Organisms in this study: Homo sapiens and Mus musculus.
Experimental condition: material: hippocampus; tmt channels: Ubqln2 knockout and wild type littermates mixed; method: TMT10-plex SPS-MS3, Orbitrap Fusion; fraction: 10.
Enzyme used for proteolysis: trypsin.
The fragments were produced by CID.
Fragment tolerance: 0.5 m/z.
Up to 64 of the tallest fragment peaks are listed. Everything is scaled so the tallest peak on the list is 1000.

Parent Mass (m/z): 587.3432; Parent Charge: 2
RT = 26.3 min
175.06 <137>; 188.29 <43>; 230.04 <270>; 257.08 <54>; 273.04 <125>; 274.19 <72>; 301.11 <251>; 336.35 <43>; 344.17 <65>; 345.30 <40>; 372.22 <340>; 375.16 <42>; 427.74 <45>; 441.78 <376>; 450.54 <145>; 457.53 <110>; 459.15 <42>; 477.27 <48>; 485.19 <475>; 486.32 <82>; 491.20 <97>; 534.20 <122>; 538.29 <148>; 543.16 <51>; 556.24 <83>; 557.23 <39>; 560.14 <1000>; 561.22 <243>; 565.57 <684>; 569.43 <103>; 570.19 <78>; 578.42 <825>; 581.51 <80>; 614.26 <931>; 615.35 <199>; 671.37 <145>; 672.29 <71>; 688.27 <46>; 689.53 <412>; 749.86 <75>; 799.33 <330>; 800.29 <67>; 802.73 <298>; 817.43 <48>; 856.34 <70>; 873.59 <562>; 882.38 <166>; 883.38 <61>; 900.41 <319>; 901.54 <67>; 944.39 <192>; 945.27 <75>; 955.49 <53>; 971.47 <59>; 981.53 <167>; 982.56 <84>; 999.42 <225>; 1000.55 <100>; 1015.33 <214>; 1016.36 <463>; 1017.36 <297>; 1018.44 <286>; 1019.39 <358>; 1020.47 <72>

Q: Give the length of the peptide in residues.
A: 9 residues long.

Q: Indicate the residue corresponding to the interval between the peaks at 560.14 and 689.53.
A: Gap 129.39: glutamate (E), residue mass 129.04.

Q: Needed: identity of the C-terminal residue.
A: That is arginine (R).

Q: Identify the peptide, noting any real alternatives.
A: (+229.16)-AAIEGQTVR, almost certain

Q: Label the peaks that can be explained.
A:
| m/z | ion |
|---|---|
| 560.14 | y5 |
| 614.26 | b4 |
| 578.42 | parent-H2O²⁺ |
| 873.59 | y8 |
| 485.19 | b3 |
| 689.53 | y6 |
| 372.22 | b2 |
| 799.33 | b6 |
| 900.41 | b7 |
| 301.11 | b1 |
| 561.22 | y5 isotope |
| 999.42 | b8 |
| 615.35 | b4 isotope |
| 981.53 | b8-H2O |
| 882.38 | b7-H2O |
| 671.37 | b5 |
| 175.06 | y1 |
| 273.04 | a1 |
| 1000.55 | b8 isotope |
| 982.56 | b8-H2O isotope |
| 486.32 | b3 isotope |
| 856.34 | y8-NH3 |
| 800.29 | b6 isotope |
| 901.54 | b7 isotope |
| 344.17 | a2 |
| 971.47 | a8 |
| 257.08 | y2-NH3 |
| 543.16 | y5-NH3 |
| 375.16 | y3 |

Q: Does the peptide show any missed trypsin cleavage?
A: There are none.

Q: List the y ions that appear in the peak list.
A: y1, y3, y5, y6 and y8.

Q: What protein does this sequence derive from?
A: Intermembrane lipid transfer protein VPS13D (VPS13D, Q5THJ4, Homo sapiens), residues 2005 to 2013; number of other genes with the same peptide: 1.

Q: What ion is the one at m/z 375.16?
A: m/z 375.16 is assigned as y3, that is, the last 3 residues (TVR), charge 1+.